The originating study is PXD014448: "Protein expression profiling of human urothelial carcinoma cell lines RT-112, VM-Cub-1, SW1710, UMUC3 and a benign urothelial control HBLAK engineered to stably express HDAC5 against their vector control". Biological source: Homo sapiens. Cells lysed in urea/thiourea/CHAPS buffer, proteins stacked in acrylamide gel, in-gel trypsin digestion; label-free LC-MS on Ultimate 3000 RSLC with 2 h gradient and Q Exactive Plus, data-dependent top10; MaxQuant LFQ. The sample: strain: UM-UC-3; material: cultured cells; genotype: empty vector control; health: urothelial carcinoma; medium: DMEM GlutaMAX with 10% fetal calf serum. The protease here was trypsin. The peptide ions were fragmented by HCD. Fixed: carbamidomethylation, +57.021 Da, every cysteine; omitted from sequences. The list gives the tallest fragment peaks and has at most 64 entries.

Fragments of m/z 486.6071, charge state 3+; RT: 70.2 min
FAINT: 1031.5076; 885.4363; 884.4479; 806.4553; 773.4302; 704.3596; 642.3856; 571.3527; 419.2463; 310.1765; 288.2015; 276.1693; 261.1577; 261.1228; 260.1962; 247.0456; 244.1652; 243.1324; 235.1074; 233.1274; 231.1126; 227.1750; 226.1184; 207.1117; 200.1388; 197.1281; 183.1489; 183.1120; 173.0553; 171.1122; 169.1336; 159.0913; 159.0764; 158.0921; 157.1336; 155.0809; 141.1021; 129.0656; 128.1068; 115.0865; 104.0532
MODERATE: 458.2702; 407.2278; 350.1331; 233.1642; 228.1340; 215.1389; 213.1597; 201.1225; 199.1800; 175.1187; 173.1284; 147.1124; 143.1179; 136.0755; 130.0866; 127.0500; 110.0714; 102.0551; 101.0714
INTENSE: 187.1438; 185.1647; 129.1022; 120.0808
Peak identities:
imm. F: 120.0808
y1-H2O: 129.1022
a2: 185.1647
y1: 147.1124
imm. Y: 136.0755
y3: 407.2278
y1-NH3: 130.0866
b2: 213.1597
int(FSD): 350.1331
y8: 1031.5076
y7: 884.4479
y2: 310.1765
Best match: IVTLFSDFKPYK (confident, 99%)
Monoisotopic mass: 1456.7966 Da; Explained intensity: 43%; Bonds covered: 6 of 11; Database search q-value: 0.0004; Source protein: CD109 antigen (CD109, Q6YHK3); Protein positions: 150-161; Stretches of unproven order: I1-V2, T3-L4, S6-K9